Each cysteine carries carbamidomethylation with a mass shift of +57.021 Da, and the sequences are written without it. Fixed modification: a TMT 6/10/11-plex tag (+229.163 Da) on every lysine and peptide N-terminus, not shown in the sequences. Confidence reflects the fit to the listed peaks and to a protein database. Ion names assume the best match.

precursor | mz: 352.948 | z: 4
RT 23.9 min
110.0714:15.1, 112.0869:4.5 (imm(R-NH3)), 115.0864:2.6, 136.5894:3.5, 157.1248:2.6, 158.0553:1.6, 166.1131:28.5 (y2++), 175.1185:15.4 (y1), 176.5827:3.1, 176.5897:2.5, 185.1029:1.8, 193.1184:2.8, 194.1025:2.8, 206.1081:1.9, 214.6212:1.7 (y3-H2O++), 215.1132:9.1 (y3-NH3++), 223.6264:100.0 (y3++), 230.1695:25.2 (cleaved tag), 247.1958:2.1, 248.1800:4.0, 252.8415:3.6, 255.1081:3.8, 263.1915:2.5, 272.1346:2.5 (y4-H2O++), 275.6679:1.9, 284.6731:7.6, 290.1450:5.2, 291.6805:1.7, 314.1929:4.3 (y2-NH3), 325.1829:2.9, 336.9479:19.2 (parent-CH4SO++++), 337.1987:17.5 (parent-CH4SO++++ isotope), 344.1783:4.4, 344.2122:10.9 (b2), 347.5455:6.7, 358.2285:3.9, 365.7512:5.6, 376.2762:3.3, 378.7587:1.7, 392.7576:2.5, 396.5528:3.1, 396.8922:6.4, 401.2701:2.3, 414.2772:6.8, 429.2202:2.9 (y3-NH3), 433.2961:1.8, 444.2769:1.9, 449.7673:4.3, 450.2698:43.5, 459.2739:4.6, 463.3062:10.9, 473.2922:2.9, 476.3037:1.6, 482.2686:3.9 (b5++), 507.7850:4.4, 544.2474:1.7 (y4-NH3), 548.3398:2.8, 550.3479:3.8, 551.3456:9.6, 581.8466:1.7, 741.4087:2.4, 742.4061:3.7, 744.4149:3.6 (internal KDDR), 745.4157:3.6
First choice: GGM(ox)KDDRR [0.95]
Mods: oxidation on M3; Chemical formula: C51[13C]8H103N17[15N]2O18S; Protein's organism: Mus musculus; Measured neutral mass: 1407.763 Da; Residues the ladder does not order: G1-G2, M3-D5

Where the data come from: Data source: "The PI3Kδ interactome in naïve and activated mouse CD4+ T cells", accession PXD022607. Biological source: Mus musculus. Affinity purification of biotin-tagged PI3K p110δ from primary mouse CD4+ T cells, compared with control purifications from BirA-only mice, identifies the p110δ interactome. Purifications from unstimulated and TCR-stimulated cells were compared, and the interactome of naïve CD4+ T cells was compared with that of IL-2-expanded T cell blasts. Three independent experiments were TMT10plex-labelled and pooled. The protease used was trypsin. The measurements used Q Exactive Plus as the mass spectrometer and HCD for fragmentation.